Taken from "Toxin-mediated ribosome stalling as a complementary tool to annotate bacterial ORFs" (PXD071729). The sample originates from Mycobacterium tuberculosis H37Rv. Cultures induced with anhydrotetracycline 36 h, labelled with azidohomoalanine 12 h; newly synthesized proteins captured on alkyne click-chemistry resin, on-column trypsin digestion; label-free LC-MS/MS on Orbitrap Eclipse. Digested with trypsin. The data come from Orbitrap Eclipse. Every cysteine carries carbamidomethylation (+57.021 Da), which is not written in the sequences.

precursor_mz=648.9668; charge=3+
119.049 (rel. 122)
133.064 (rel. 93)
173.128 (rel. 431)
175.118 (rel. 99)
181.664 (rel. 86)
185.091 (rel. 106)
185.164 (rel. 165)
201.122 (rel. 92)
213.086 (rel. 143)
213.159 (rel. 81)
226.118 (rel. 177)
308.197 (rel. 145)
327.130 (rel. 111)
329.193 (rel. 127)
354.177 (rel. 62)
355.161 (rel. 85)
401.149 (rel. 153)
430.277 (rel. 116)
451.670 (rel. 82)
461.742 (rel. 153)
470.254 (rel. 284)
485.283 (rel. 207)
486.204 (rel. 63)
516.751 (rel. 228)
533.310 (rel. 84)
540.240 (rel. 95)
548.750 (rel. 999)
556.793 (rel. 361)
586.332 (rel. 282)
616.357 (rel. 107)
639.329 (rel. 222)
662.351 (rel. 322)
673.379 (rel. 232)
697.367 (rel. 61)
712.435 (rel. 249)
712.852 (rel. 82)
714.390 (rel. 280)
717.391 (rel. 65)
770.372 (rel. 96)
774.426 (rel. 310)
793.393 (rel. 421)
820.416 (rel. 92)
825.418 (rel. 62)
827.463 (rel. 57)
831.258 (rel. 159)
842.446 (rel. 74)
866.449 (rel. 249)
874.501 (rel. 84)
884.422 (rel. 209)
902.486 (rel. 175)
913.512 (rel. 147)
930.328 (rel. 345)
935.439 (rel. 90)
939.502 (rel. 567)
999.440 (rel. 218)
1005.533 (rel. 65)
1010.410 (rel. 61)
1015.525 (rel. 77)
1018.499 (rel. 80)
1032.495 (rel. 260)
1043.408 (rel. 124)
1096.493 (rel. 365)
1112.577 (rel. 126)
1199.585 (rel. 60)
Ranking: {"DDGM(ox)HGSDVIQTGWALAR": 0.90}
Modifications: oxidation on M4 | Chemical formula: C81H125N25O29S | Error: -0.5 ppm | Explained intensity: 15% | Backbone bonds with an ion: 8 of 17 | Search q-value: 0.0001 | Source protein: Electron transfer flavoprotein subunit beta (etfB, P9WNG7) | Residues: 93-110 | Species: Mycobacterium tuberculosis | Residues the ladder does not order: D1-D8, A15-A17
Assigned peaks: y1 = 175.118, y4 = 430.277, y5 = 616.357, y6 = 673.379, y7 = 774.426, b8 = 831.258, y8 = 902.486, b9 = 930.328, b10 = 1043.408
Apparently also in the isolation window: VLPPLPQEMPQQTGVGPR (3+, m/z 648.68): b2 = 213.159, y3 = 329.193, y5 = 485.283, y6 = 586.332, y7 = 714.390, y8 = 842.446, b8 = 874.501, y9 = 939.502, y11 = 1199.585